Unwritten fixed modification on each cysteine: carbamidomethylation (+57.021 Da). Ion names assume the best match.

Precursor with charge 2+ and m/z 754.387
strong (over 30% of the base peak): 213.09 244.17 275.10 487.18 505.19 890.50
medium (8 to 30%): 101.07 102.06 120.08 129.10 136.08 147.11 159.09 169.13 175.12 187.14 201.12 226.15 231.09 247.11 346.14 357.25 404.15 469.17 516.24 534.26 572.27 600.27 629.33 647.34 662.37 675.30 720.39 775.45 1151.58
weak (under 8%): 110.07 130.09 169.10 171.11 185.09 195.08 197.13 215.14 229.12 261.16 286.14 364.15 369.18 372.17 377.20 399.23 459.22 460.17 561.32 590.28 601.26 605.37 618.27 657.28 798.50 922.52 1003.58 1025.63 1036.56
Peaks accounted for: y_1 (147.11); y_2 (244.17); y_3 (357.25); y_5 (605.37); y_6 (720.39); y_8 (890.50); y_9 (1003.58); b_2 (275.10); b_3 (404.15); b_4 (505.19); b_5 (618.27); b_6 (675.30); y_1-H2O (129.10); y_1-NH3 (130.09); y_2-H2O (226.15); b_4-H2O (487.18); b_5-H2O (600.27); b_6-H2O (657.28); a_2 (247.11); a_5 (590.28); internal-IG (171.11); internal-TI-CO (187.14); internal-TI-H2O (197.13); internal-LD-CO (201.12); internal-TI (215.14); internal-LD (229.12); internal-GLD (286.14); internal-DFT-H2O (346.14); internal-DFT (364.15); internal-IGLD (399.23); imm. Q (101.07); imm. E (102.06); imm. F (120.08); imm. Y (136.08)
Candidate: [-17.0265]-QYETIGLDFTIPK (99%)
Chemical formula: C71H106N14O22
Monoisotopic mass: 1506.7606 Da
Share of listed intensity explained: 70%
From protein: Proteasome activator complex subunit 4 (PSME4, Q14997)
Taxon: Homo sapiens
Observed mass: 1506.759 Da
Residues the ladder does not order: Q1-Y2, F9-T10

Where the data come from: The biological source of the sample is Homo sapiens. The sample: material: ejaculated spermatozoa. Cleaved with trypsin. Fragmentation = HCD.